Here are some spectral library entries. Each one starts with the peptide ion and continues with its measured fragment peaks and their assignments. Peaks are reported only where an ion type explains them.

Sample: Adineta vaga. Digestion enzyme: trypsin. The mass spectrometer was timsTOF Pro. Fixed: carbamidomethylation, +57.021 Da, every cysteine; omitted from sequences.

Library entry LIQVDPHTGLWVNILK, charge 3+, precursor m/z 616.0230
242.152 | 9 [int IQ]
373.281 | 8 [y3]
487.323 | 10 [y4]
506.274 | 12 [int PHTGL]
586.395 | 18 [y5]
630.367 | 20 [y11-H2O²⁺]
630.869 | 21 [y11-H2O²⁺+i]
639.372 | 65 [y11²⁺]
671.857 | 11 [b12-NH3²⁺]
772.471 | 22 [y6]
801.445 | 18 [y14-H2O²⁺]
885.552 | 7 [y7]
942.579 | 15 [y8]
1043.626 | 35 [y9]
1180.682 | 15 [y10]
1392.770 | 29 [y12]
1491.835 | 33 [y13]
1602.877 | 100 [y14-NH3]
1619.891 | 84 [y14]
1732.979 | 34 [y15]
Estimated confidence: 99%

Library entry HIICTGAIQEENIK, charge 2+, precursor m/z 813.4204
223.156 | 3 [a2]
251.150 | 4 [b2]
346.224 | 2 [b3-H2O]
364.235 | 3 [b3]
625.315 | 1 [b5]
632.323 | 2 [y5]
682.338 | 1 [b6]
740.367 | 1 [b13²⁺]
753.368 | 2 [b7]
760.383 | 3 [y6]
866.459 | 2 [b8]
873.469 | 2 [y7]
1001.526 | 1 [y9]
1102.573 | 3 [y10]
1252.604 | 2 [b11]
1262.606 | 4 [y11]
1375.689 | 5 [y12]
1625.832 | 100 [precursor]
Estimated confidence: 99%

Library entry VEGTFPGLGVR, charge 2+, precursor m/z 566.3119
229.120 | 2 [b2]
270.107 | 2 [int EGT-H2O]
286.142 | 2 [b3]
288.122 | 2 [int EGT]
331.210 | 2 [y3]
359.191 | 1 [a4]
369.179 | 4 [b4-H2O]
387.190 | 4 [b4]
435.187 | 2 [int EGTF]
444.295 | 2 [y4]
501.315 | 8 [y5]
506.264 | 5 [a5]
516.248 | 3 [b5-H2O]
534.257 | 2 [b5]
581.341 | 5 [y6-NH3]
598.369 | 100 [y6]
728.406 | 5 [y7-NH3]
745.438 | 33 [y7]
846.483 | 11 [y8]
885.494 | 5 [y9-H2O]
903.505 | 77 [y9]
1014.537 | 6 [y10-H2O]
1032.549 | 21 [y10]
Estimated confidence: 99%

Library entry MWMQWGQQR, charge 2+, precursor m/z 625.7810
290.132 | 34 [a2]
318.126 | 23 [b2]
449.171 | 8 [b3]
488.258 | 54 [y4]
674.336 | 82 [y5]
785.362 | 15 [y6-NH3]
802.395 | 67 [y6]
933.436 | 100 [y7]
Estimated confidence: 99%

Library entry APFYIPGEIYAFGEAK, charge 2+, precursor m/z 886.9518
311.140 | 5 [int FY]
316.164 | 13 [b3]
404.213 | 2 [y4]
408.193 | 20 [int PFY]
451.235 | 28 [a4]
479.230 | 48 [b4]
521.275 | 14 [int PFYI]
551.283 | 6 [y5]
564.317 | 40 [a5]
591.298 | 2 [y11²⁺]
592.313 | 66 [b5]
622.318 | 3 [y6]
689.368 | 5 [b6]
785.382 | 9 [y7]
875.433 | 2 [b8]
898.461 | 4 [y8]
1027.505 | 2 [y9]
1084.537 | 7 [y10]
1163.566 | 2 [y11-H2O]
1181.583 | 100 [y11]
1222.617 | 2 [b11]
1294.666 | 3 [y12]
1457.722 | 2 [y13]
1701.851 | 19 [y15]
1772.892 | 88 [precursor]
Estimated confidence: 99%